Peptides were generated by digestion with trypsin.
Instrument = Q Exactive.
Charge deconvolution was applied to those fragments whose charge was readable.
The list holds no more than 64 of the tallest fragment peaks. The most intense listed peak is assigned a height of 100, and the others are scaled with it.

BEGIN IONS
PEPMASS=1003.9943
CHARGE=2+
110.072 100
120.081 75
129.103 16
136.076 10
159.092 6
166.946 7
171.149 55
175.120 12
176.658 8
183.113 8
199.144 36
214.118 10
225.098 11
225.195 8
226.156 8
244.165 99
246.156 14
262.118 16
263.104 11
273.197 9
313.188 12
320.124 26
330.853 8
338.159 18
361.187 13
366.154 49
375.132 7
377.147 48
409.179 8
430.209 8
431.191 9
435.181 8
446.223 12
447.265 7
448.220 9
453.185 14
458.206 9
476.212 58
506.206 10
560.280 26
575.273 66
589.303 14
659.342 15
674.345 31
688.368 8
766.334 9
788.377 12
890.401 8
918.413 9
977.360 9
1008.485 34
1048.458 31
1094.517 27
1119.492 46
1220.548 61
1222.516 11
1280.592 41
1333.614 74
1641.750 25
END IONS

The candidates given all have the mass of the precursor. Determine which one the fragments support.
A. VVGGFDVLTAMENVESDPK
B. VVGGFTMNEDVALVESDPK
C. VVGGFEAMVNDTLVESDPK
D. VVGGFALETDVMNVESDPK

Best fit: A

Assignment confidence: near certain, 99%
Fragment matches: [(120.081, "imm(F)"), (129.103, "y1-H2O"), (171.149, "a2"), (199.144, "b2"), (214.118, "internal NV"), (226.156, "y2-H2O"), (244.165, "y2"), (262.118, "internal GGF"), (263.104, "internal FD"), (313.188, "b4"), (320.124, "internal GFD"), (361.187, "internal VGGF"), (375.132, "internal MEN"), (377.147, "internal GGFD"), (446.223, "y4"), (575.273, "b6"), (674.345, "b7"), (788.377, "y7"), (1048.458, "y9"), (1119.492, "y10"), (1220.548, "y11"), (1333.614, "y12")]